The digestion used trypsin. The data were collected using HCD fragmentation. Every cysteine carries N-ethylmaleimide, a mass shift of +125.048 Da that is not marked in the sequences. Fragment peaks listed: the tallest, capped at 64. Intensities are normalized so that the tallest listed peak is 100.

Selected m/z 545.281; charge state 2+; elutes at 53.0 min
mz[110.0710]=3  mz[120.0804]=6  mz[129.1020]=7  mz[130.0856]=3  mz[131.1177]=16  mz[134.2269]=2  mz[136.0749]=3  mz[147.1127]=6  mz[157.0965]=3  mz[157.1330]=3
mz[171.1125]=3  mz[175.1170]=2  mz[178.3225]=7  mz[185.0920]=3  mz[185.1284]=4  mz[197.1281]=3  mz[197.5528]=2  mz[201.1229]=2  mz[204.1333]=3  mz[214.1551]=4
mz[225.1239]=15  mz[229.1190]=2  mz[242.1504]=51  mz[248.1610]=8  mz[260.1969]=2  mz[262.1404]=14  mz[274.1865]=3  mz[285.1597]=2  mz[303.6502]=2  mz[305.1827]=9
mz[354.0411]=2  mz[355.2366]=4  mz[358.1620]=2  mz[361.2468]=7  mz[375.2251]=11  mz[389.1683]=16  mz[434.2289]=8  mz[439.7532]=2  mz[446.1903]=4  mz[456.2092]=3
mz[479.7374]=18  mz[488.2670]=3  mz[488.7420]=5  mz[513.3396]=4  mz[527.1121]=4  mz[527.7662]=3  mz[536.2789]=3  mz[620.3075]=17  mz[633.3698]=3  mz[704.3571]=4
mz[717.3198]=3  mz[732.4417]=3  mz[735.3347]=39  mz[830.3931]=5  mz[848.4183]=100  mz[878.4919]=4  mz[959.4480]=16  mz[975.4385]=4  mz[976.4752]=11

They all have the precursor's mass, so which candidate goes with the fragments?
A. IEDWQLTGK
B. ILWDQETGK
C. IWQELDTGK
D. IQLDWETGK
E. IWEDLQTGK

Answer: D (IQLDWETGK). How many b and y ions does each candidate match? 6 for A, 6 for B, 5 for C, 11 for D and 5 for E.

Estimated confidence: very high
Identified fragments: 129.1020 = y1-H2O; 130.0856 = y1-NH3; 147.1127 = y1; 201.1229 = internal LD-CO; 204.1333 = y2; 214.1551 = a2; 225.1239 = b2-NH3; 229.1190 = internal LD; 242.1504 = b2; 305.1827 = y3; 355.2366 = b3; 434.2289 = y4; 479.7374 = y8-H2O(2+); 488.7420 = y8(2+); 536.2789 = precursor-H2O(2+); 620.3075 = y5; 717.3198 = y6-H2O; 735.3347 = y6; 848.4183 = y7; 959.4480 = y8-NH3; 976.4752 = y8